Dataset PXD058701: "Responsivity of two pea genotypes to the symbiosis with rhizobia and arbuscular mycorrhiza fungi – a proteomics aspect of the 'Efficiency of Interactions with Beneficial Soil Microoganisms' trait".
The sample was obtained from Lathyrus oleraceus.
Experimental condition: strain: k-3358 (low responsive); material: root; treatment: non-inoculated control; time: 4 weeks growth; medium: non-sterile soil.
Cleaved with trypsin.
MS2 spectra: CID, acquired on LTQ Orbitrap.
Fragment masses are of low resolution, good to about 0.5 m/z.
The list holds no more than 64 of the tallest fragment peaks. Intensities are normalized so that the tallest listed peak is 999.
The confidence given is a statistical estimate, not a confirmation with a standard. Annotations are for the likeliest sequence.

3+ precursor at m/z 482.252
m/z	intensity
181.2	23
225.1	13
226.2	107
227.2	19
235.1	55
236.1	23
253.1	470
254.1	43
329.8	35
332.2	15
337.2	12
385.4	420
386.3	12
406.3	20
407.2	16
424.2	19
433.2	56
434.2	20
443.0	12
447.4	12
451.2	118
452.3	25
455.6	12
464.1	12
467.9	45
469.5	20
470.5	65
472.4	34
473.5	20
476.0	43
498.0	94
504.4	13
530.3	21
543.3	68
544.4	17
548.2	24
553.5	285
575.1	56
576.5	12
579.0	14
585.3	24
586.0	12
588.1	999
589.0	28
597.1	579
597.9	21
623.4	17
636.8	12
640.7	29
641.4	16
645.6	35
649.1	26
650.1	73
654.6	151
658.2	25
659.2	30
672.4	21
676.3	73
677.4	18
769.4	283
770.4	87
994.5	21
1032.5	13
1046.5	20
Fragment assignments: 588.1 -> y11-H2O(2+); 597.1 -> y11(2+); 253.1 -> b2; 385.4 -> y7(2+); 769.4 -> y7; 654.6 -> y12(2+); 451.2 -> b4; 226.2 -> b4(2+) or b6(3+); 498.0 -> y9(2+); 770.4 -> y7+i; 676.3 -> b6; 543.3 -> y5; 433.2 -> b4-H2O; 235.1 -> b2-H2O; 452.3 -> b4+i; 585.3 -> b11(2+); 548.2 -> b5; 994.5 -> y9; 672.4 -> y6; 530.3 -> b5-H2O; 434.2 -> b4-H2O+i; 677.4 -> b6+i; 544.4 -> y5+i
Candidates, best first: {"HDPTPKPEAPVEK": "99%"}
Mods: none; Molecular formula: C64H101N17O21; Calculated monoisotopic mass: 1443.7358 Da; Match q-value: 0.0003; Source protein: 60S ribosomal protein L6 (KIW84_052090, A0A9D4WR70); Position in protein: 56-68; Protein's organism: Pisum sativum; Neutral mass: 1443.734 Da; Order not shown by the fragments: P3-T4, A9-V11, E12-K13